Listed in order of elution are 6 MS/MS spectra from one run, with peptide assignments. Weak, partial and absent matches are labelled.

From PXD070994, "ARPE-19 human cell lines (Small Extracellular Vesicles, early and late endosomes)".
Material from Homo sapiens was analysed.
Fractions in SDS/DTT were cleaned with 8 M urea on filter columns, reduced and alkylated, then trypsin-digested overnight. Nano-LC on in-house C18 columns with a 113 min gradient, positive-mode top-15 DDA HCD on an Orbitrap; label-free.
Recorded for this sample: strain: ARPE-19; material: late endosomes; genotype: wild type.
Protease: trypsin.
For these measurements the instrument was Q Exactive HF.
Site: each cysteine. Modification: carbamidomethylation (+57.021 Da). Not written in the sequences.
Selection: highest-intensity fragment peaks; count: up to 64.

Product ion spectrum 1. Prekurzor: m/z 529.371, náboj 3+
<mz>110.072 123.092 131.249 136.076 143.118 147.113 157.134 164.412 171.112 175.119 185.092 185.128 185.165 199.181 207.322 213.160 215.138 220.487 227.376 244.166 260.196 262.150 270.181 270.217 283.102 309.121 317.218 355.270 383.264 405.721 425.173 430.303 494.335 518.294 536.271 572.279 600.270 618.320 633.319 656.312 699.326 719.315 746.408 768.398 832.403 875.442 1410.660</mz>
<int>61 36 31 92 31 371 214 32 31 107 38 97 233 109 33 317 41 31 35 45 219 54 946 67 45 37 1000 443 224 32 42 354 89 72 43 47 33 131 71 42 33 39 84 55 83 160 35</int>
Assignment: no reliable match

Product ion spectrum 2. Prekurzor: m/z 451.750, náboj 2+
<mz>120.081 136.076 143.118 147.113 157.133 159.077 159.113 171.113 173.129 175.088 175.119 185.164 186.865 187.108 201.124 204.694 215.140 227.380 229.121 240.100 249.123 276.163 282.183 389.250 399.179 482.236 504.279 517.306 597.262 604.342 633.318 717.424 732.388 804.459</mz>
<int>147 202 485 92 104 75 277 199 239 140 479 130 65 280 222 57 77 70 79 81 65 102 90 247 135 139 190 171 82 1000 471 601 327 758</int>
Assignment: GLVEDTLR, probability 0.90
PTMs: none; Protein: Plectin (PLEC, Q15149); Location: 2048-2055
Marked peaks:
175.12 → y1 +R
389.25 → y3 +TL
504.28 → y4 +D
633.32 → y5 +E
732.39 → y6 +V
171.11 → b2 +GL
143.12 → a2
Probably co-isolated: VSISQLTR, charge 2, m/z 452.27; its peaks: b2 187.11, y4 517.31, y5 604.34, y6 717.42, y7 804.46

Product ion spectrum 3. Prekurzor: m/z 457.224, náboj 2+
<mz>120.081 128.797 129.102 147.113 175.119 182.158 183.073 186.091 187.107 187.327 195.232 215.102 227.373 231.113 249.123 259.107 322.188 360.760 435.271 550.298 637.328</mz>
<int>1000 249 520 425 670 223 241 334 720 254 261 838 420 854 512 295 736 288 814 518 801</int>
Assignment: EFSDIFR, probability 0.95
PTMs: none; Protein: Vesicle-fusing ATPase (NSF, P46459); Location: 226-232
Marked peaks:
175.12 → y1 +R
322.19 → y2 +F
435.27 → y3 +I
550.30 → y4 +D
637.33 → y5 +S
259.11 → b2-18
249.12 → a2
120.08 → immonium F

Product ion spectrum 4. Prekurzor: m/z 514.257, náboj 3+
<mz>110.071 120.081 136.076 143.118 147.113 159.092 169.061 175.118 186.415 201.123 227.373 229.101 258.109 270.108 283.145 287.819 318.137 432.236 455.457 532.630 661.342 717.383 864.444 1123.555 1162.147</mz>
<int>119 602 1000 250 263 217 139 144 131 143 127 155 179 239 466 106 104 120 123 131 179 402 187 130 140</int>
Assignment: none found

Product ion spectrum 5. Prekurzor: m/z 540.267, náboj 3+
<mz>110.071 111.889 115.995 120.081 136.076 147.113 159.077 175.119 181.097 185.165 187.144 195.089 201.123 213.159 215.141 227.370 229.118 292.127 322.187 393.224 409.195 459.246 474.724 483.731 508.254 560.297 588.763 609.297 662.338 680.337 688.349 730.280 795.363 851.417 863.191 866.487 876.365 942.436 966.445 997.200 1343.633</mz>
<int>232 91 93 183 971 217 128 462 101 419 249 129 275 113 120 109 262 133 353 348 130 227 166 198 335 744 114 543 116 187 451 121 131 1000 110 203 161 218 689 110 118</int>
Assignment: unidentified
Some peaks fit a peptide that may have been co-isolated: VIGHYAGEDATDAFR, charge 3, m/z 541.26; its peaks: y1 175.12, b2 213.16, y2 322.19, y3 393.22, y4 508.25, y5 609.30, y6 680.34, y7 795.36, b9 942.44

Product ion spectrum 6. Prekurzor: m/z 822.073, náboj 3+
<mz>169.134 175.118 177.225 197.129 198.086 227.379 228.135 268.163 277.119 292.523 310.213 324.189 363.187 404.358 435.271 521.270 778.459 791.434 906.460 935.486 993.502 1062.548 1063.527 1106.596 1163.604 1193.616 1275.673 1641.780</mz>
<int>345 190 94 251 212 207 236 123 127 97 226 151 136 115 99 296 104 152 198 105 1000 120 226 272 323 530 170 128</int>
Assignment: no peptide assigned